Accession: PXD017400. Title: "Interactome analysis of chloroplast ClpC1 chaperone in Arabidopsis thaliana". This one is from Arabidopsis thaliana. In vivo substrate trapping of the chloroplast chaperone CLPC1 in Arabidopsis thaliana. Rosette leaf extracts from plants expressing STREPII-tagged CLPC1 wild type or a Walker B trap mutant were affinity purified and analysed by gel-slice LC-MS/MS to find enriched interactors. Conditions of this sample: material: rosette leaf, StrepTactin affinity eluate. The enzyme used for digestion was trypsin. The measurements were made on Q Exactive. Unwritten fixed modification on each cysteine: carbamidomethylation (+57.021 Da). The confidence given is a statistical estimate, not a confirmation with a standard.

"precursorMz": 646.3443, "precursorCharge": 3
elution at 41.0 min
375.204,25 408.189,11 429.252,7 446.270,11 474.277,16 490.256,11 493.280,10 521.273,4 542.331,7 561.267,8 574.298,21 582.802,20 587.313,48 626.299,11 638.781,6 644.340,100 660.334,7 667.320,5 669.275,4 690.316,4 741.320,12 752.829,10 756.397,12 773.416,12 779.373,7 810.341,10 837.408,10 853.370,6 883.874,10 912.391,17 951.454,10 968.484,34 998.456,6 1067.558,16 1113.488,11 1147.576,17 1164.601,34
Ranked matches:
1) IFNVLGEPVD(-18.01)NLGPVDTR, possible
Peaks accounted for: 644.34 y6; 587.31 y5; 968.48 y9; 1164.60 y11; 375.20 b3; 574.30 y11-NH3++; 582.80 y11++; 1147.58 y11-NH3; 474.28 b4; 1067.56 y10; 756.40 b7-NH3; 773.42 b7; 408.19 PVD(-18.01)N internal; 490.26 y4; 951.45 y9-NH3; 667.32 y13-NH3++; 521.27 PVD(-18.01)NL internal